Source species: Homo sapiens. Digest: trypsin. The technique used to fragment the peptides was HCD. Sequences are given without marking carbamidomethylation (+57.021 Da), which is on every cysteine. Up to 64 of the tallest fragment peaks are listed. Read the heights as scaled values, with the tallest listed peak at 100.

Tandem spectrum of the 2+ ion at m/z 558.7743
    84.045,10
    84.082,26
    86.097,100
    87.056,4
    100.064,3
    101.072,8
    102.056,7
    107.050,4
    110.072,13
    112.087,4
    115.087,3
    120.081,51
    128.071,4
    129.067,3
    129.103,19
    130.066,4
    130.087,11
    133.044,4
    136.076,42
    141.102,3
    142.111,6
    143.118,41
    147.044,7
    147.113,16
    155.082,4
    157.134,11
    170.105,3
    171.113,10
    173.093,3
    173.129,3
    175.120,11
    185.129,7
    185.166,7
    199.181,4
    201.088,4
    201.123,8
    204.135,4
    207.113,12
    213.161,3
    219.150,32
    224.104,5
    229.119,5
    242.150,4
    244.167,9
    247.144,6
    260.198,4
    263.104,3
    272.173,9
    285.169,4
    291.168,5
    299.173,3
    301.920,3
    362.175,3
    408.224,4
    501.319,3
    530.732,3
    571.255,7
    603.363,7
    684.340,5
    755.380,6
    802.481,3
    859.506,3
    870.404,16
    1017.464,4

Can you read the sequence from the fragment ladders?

Precursor neutral mass is 1115.534 Da (m/z 558.7743, charge state 2+).

y-ion ladder, read starting at the C-terminus, from H2O plus a proton (19.018):
y1 147.113: +128.095 = K
y3 408.224: +261.111 = a gap (could be F + N, in either order)
y4 571.255: +163.031 = M(+31.99)
y5 684.340: +113.085 = L/I
y6 755.380: +71.040 = A
y7 870.404: +115.024 = D
y8 1017.464: +147.060 = F
Whole peptide (MH+) minus the last y ion: 99.08 = V

Starting from a proton (1.007), the b series reads from the N-terminus:
b2 247.144: +246.137 = a gap (could be F + V, in either order)
b3 362.175: +115.031 = D

Putting the steps together: VFDALM(+31.99)<261.111>K. This is not a full sequence. Leu and Ile weigh the same, so both are written L.

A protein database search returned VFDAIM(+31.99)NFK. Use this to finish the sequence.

NF accounts for the 261.111 gap (calc. 261.111).
The peptide's calculated mass is 1115.532 Da.

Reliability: highly likely
Explained peaks: immonium K-NH3 (84.08), immonium L/I (86.10), immonium N (87.06), immonium F (120.08), y1-H2O (129.10), y1-NH3 (130.09), y1 (147.11), internal AI-CO (157.13), internal AI (185.13), a2 (219.15), b2 (247.14), internal FD (263.10), b3 (362.18), y3 (408.22), y4 (571.26), y5 (684.34), y6 (755.38), y7 (870.40), y8 (1017.46)